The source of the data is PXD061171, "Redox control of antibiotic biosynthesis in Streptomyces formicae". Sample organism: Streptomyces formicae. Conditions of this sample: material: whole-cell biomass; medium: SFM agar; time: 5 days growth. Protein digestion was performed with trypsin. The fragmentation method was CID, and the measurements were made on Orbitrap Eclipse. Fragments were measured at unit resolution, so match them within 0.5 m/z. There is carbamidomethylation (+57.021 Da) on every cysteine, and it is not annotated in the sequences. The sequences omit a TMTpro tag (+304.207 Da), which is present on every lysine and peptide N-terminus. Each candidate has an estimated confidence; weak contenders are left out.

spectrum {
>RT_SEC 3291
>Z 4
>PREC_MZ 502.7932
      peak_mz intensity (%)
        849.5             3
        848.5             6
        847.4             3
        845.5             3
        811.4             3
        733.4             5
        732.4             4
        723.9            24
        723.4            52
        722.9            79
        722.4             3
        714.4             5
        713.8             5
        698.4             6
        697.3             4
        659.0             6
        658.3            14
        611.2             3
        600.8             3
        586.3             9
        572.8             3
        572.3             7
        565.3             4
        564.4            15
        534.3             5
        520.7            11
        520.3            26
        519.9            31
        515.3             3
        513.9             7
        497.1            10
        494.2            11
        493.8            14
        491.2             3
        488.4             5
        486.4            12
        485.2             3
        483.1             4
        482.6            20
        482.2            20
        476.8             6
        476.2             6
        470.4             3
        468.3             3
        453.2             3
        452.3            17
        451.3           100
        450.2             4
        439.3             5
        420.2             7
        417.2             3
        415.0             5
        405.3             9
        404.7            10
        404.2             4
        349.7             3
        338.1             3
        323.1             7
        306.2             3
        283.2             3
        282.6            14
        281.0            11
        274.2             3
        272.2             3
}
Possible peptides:
  AKYGDGDELK (prob. 99%)
Explained intensity: 39%
Backbone bonds with an ion: 4 of 9
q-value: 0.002
Protein: Neutral metalloproteinase (KY5_2644, A0A291Q7R8)
Residues whose order the peaks leave open: A1-Y3, G4-D7
Assignments: y2++ = 282.6, b2++ or y4++ = 404.7, y1+ = 451.3, y1+ isotope = 452.3, b3++ = 486.4, y2+ = 564.4, y2+ isotope = 565.3, b7++ = 658.3, b8++ = 722.9